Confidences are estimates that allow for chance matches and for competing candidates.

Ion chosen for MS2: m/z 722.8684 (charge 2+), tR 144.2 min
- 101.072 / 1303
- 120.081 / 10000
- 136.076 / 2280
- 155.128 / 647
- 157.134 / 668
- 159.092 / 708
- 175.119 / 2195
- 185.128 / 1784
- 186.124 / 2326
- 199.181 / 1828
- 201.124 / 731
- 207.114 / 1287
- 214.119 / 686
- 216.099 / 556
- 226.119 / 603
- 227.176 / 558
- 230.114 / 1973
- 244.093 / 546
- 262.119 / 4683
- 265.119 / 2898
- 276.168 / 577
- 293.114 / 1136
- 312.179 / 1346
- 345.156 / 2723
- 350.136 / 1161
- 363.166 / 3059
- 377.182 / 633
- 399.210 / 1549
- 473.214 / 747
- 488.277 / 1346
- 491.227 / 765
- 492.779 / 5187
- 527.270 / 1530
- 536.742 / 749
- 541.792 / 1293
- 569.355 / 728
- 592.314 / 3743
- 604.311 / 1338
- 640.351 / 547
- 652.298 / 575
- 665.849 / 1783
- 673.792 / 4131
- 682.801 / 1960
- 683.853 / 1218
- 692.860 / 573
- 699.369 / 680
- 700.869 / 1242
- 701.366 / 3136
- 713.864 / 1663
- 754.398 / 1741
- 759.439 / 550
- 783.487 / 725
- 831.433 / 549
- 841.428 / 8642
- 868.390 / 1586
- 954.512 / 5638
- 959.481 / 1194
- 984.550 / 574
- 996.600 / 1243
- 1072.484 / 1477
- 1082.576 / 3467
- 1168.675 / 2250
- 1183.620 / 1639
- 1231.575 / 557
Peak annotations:
mz,ion
175.119,y1
312.179,y2
399.210,y3
527.270,y4
640.351,y5
754.398,y6
841.428,y7
954.512,y8
1082.576,y9
541.792,y9^2
1183.620,y10
592.314,y10^2
665.849,y11^2
262.119,b2
363.166,b3
491.227,b4
604.311,b5
345.156,b3-H2O
473.214,b4-H2O
713.864,p-H2O^2
201.124,internal LS
216.099,internal QS
230.114,internal TQ
377.182,internal FTQ
101.072,Q immonium
120.081,F immonium
Leading candidate: (carb)-AFTQLSNLQSHR (99%)
Modified residues: carbamylation on the N-terminus | Calculated mass: 1443.7219 Da | Intensity explained: 56% | Bond coverage: 11 of 11 | Protein: Zinc finger protein 384 (ZNF384, Q8TF68) | Residues: 383-394 | Species: Homo sapiens

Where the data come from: The sample was sourced from Homo sapiens. The sample: material: cells; strain: 143B.TK- and its rho0 derivative (mixed); method: SILAC labelling, Q Exactive; silac mix: rho0 cells versus parental 143B.TK- cells. Cleavage enzyme: trypsin. MS2 fragmentation method: HCD.